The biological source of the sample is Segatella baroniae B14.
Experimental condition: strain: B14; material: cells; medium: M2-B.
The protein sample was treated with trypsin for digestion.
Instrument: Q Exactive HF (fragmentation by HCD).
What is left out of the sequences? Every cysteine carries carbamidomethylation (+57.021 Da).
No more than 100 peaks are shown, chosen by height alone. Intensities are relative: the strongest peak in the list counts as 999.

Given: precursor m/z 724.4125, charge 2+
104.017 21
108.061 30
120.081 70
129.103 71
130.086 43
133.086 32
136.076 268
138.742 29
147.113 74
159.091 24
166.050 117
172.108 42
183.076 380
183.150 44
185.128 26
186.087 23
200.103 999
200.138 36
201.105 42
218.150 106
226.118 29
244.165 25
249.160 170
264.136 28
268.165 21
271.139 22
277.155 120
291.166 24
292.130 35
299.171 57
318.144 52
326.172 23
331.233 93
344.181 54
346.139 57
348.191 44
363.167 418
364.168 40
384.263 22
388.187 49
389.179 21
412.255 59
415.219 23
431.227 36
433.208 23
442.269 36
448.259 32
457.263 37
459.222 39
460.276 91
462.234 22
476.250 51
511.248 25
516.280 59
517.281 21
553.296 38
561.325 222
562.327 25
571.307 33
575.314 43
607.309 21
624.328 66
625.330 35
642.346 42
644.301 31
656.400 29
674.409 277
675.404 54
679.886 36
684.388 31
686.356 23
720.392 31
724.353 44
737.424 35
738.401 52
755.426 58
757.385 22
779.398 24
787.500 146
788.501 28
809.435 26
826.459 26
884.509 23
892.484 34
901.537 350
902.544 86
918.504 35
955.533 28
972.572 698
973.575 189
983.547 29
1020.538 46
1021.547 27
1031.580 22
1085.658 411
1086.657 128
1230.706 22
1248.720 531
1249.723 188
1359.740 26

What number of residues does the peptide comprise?
Residues: 13.

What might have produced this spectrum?
  AQYLANLLTEIAK: 99%

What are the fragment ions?
129.103 -> y1-H2O, 130.086 -> y1-NH3, 136.076 -> immonium Y, 147.113 -> y1, 172.108 -> a2, 183.076 -> b2-NH3, 185.128 -> int(LA), 186.087 -> int(AN), 200.103 -> b2, 200.138 -> y2-H2O, 201.105 -> b2 M+1, 218.150 -> y2, 249.160 -> int(YL-CO), 264.136 -> int(QY-CO), 277.155 -> int(YL), 292.130 -> int(QY), 299.171 -> int(LAN), 326.172 -> int(LTE-H2O), 331.233 -> y3, 344.181 -> int(LTE), 346.139 -> b3-NH3, 348.191 -> int(YLA), 363.167 -> b3, 364.168 -> b3 M+1, 412.255 -> int(LANL), 415.219 -> int(TEIA), 442.269 -> y4-H2O, 457.263 -> int(LLTE), 459.222 -> b4-NH3, 460.276 -> y4, 462.234 -> int(YLAN), 476.250 -> b4, 561.325 -> y5, 562.327 -> y5 M+1, 644.301 -> b6-NH3, 656.400 -> y6-H2O, 674.409 -> y6, 679.886 -> y12-H2O 2+, 757.385 -> b7-NH3, 787.500 -> y7, 788.501 -> y7 M+1, 884.509 -> y8-NH3, 901.537 -> y8, 902.544 -> y8 M+1, 972.572 -> y9, 973.575 -> y9 M+1, 1085.658 -> y10, 1086.657 -> y10 M+1, 1230.706 -> y11-H2O, 1248.720 -> y11, 1249.723 -> y11 M+1, 1359.740 -> y12-NH3

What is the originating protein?
Uncharacterized protein (PBR_1494, D8DTR0), residues 194 to 206.

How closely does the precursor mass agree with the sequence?
The expected m/z is 724.4114, making the error +1.5 ppm.

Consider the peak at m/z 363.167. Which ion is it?
What appears at m/z 363.167 is b3, namely the first 3 residues (AQY), charge 1+.

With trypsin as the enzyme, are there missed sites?
The peptide contains none.